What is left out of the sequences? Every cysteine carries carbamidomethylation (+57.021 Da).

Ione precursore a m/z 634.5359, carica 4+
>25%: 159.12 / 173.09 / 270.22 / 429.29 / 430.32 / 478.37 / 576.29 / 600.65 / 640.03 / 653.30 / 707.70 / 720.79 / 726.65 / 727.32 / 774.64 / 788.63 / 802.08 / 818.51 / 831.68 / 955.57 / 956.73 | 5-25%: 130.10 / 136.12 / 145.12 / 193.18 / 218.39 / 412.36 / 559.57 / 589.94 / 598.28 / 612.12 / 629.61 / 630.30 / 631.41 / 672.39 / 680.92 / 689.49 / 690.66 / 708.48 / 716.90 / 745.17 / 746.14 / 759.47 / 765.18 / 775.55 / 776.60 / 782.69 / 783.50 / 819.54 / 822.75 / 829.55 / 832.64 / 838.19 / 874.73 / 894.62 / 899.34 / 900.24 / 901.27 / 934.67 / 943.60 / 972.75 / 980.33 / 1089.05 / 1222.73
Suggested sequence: [Carbamyl]-EWGYASHNGPDHWHELFPNAK
P(correct): 85%
Modified residues: carbamylation on the N-terminus; Molecular formula: C116H151N33O33; Theoretical neutral mass: 2534.1152 Da; Intensity explained: 63%; Bond coverage: 14 of 20; Neutral mass: 2534.114 Da
Marked peaks:
| m/z | ion |
|---|---|
| 429.29 | y4 |
| 576.29 | y5 +F |
| 689.49 | y6 +L |
| 818.51 | y7 +E |
| 955.57 | y8 +H |
| 478.37 | y8 2+ |
| 640.03 | y10 2+ +HW |
| 774.64 | y13 2+ +GPD |
| 831.68 | y14 2+ +N |
| 900.24 | y15 2+ +H |
| 600.65 | y15 3+ |
| 943.60 | y16 2+ +S |
| 653.30 | y17 3+ +A |
| 707.70 | y18 3+ +Y |
| 1089.05 | y19 2+ +G |
| 726.65 | y19 3+ |
| 788.63 | y20 3+ +W |
| 173.09 | b1 +[Carbamyl]-E |
| 980.33 | b16 2+ |
| 130.10 | y1-NH3 |
| 672.39 | y6-NH3 |
| 934.67 | y16-H2O 2+ |
| 145.12 | a1 |
| 629.61 | b11 2+ or y16 3+ |
| 630.30 | parent-H2O 4+ |
| 136.12 | immonium Y |
| 159.12 | immonium W |
| 430.32 | y4 13C |
| 819.54 | y7 13C |
| 956.73 | y8 13C |

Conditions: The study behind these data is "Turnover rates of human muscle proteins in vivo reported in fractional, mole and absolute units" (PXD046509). Organism: Homo sapiens. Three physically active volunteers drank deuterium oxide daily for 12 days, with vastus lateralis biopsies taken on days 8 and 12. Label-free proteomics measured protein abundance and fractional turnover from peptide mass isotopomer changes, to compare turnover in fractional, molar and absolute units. Recorded for this sample: material: vastus lateralis muscle; clinical group: healthy, physically active; treatment: daily deuterium oxide (D2O) intake; time: day 8 of D2O intake. The enzyme used for digestion was trypsin. For these measurements the instrument was Q Exactive HF and fragmentation was done by HCD. Expect fragment mass errors of up to 0.5 m/z.